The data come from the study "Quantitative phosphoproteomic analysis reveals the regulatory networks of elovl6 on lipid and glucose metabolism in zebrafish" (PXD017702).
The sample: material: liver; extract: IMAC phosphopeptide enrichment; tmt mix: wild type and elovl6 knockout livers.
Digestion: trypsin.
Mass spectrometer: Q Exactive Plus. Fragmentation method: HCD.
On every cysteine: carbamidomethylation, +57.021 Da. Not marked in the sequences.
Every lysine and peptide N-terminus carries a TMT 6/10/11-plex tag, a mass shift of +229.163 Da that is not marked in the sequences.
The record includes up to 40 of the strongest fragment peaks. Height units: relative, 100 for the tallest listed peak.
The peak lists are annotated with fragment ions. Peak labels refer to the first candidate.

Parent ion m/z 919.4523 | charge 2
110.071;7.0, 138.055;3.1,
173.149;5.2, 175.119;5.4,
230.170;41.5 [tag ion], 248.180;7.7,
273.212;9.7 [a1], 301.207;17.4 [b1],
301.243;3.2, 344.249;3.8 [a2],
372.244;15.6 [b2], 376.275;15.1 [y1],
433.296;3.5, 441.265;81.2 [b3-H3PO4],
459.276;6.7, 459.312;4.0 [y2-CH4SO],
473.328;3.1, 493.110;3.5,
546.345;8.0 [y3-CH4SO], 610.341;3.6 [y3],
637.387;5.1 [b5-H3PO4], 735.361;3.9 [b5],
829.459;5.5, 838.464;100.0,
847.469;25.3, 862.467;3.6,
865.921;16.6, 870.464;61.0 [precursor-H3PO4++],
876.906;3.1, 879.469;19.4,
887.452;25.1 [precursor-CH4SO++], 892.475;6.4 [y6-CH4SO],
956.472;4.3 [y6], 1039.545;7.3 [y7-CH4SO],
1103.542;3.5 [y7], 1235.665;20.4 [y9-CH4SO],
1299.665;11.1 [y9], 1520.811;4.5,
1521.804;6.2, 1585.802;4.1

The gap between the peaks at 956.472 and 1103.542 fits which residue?
A residue mass of 147.068, that of phenylalanine (F), matches the observed gap of 147.070.

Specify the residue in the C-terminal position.
Lysine [K].

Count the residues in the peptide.
12 amino acid residues.

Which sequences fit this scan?
AAS[+79.9663]PVFSCVSM[+15.9949]K
Assignment confidence: very strong

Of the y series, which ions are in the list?
y1, y3, y6, y7 and y9.

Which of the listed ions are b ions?
b1, b2 and b5.

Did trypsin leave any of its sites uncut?
The peptide contains none.

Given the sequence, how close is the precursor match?
Theoretical m/z = 919.4533, thus error = -1.1 ppm.